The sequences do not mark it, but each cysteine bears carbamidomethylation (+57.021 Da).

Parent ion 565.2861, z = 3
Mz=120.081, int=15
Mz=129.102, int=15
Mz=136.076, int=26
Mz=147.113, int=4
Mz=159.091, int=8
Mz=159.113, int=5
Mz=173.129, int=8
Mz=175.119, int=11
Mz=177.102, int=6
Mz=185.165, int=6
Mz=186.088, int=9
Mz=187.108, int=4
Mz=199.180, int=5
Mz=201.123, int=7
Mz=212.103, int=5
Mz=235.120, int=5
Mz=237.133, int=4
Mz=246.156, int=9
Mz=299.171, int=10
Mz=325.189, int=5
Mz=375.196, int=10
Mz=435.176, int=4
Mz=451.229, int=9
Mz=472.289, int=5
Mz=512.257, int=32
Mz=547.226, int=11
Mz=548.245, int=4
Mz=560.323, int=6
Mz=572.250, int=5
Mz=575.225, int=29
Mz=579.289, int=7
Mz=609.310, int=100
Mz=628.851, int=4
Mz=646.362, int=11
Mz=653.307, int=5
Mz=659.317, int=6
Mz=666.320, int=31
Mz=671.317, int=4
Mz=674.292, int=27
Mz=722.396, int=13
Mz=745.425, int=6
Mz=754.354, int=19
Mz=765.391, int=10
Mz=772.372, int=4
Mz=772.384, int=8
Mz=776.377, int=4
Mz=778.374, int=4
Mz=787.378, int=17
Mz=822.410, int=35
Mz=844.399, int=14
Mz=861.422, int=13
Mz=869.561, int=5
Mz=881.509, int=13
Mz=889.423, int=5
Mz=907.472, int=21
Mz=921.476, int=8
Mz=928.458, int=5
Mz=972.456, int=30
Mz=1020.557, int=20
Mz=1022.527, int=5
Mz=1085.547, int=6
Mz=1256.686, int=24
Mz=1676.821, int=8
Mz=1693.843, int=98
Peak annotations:
175.119: y1+
246.156: y2+
375.196: y3+
512.257: y4+
609.310: y5+
722.396: y6+
907.472: y8+
1020.557: y9+
560.323: y10++
1256.686: y11+
628.851: y11++
575.225: b4+
674.292: b5+
787.378: b6+
844.399: b7+
972.456: b8+
1085.547: b9+
547.226: a4+
1693.843: precursor+
186.088: internal GQ
235.120: internal PH
237.133: internal HV
299.171: internal LGQ
136.076: imm(Y)
Suggested sequence: [-17.0265]-QYYHVLGQLPHEAR
Assignment confidence: secure, 99%
Calculated mass: 1692.8372 Da
Precursor mass error: -0.5 ppm
Share of listed intensity explained: 62%
Cleavages seen: 11 of 13
Neutral mass: 1692.836 Da
Residues the ladder does not order: Q1-Y3

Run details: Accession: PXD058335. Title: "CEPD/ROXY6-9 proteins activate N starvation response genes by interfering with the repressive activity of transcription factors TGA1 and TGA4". Species of origin: Arabidopsis thaliana. Experimental condition: strain: Col-0; material: root; treatment: biotin 150 µM, 1 h; extract: streptavidin pull-down of biotinylated proteins. Digestion of the proteins employed trypsin. Instrument: Q Exactive HF. Fragments with a clear isotope pattern were recalculated as singly charged ions.